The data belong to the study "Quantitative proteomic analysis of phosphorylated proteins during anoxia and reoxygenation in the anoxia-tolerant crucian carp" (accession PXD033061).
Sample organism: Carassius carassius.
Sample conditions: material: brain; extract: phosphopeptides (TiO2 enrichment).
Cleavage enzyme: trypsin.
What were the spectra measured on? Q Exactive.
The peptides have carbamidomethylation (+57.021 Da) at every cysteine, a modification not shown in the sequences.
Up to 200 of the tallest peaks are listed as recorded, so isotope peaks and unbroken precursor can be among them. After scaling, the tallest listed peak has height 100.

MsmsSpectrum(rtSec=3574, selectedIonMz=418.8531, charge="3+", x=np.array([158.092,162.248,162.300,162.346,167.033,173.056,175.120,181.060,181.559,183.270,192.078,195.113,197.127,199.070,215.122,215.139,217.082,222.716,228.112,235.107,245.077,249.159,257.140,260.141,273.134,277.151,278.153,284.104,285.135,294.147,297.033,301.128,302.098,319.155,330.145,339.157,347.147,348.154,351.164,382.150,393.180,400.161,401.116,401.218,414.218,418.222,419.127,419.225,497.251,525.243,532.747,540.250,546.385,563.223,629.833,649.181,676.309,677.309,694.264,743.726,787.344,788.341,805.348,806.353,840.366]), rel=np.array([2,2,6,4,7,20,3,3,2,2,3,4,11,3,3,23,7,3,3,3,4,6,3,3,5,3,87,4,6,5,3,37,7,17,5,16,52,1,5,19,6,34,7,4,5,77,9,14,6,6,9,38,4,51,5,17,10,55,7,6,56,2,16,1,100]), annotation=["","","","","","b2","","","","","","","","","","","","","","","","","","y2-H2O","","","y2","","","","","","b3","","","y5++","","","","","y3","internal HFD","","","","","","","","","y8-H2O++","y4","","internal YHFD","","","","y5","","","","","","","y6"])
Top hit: GDEIYHFDMK (0.99)
Modifications: none; Chemical formula: C56H79N13O18S; Bonds covered: 7 of 9; Measured neutral mass: 1253.537 Da; Order not fixed by the main ion series: G1-D2, M9-K10